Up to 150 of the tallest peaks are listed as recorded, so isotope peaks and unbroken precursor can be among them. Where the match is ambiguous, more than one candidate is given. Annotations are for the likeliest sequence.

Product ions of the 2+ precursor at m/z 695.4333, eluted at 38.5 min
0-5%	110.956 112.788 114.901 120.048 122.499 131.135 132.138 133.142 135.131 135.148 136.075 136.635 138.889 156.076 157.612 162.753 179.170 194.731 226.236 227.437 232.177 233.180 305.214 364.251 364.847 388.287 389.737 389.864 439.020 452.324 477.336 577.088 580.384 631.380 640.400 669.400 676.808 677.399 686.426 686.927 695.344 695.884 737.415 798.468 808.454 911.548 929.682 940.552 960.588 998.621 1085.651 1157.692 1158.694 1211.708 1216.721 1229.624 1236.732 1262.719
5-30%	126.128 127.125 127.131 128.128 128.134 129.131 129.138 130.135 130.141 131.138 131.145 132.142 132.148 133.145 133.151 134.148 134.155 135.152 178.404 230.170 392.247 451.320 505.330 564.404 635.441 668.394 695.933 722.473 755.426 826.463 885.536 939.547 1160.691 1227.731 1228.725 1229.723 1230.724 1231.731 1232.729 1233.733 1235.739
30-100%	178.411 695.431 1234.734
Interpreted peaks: 451.320 -> y1, 564.404 -> y2, 635.441 -> y3, 722.473 -> y4, 885.536 -> y5, 998.621 -> y6, 392.247 -> b1, 505.330 -> b2, 668.394 -> b3, 755.426 -> b4, 826.463 -> b5, 939.547 -> b6, 737.415 -> b4-H2O, 808.454 -> b5-H2O, 364.251 -> a1, 477.336 -> a2, 640.400 -> a3, 798.468 -> a5, 911.548 -> a6, 686.426 -> parent-H2O 2+, 695.431 -> parent 2+, 136.075 -> Imm-Y, 305.214 -> tag ion, 126.128 -> reporter ion, 127.125 -> reporter ion, 127.131 -> reporter ion, 128.128 -> reporter ion, 128.134 -> reporter ion, 129.131 -> reporter ion, 129.138 -> reporter ion, 130.135 -> reporter ion, 130.141 -> reporter ion, 131.135 -> reporter ion, 131.138 -> reporter ion, 131.145 -> reporter ion, 132.138 -> reporter ion, 132.142 -> reporter ion, 132.148 -> reporter ion, 133.142 -> reporter ion, 133.145 -> reporter ion, 133.151 -> reporter ion, 134.148 -> reporter ion, 134.155 -> reporter ion, 135.148 -> reporter ion, 135.152 -> reporter ion, 452.324 -> y1 isotope, 669.400 -> b3 isotope, 686.927 -> parent-H2O 2+ isotope, 695.933 -> parent 2+ isotope, 940.552 -> b6 isotope
What it could be:
1. [+304.2071]-SLYSAIK[+304.2071]: almost certain, 99%
Mass error: -0.3 ppm
Explained intensity: 68%
Species: Homo sapiens
Specificity: one end was not made by the enzyme
Order taken from the database: none

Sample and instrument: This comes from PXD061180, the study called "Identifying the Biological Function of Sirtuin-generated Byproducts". Sampled organism(s): Homo sapiens. The protease used was trypsin. Peptides were fragmented with HCD and the spectra were recorded on Orbitrap Fusion Lumos.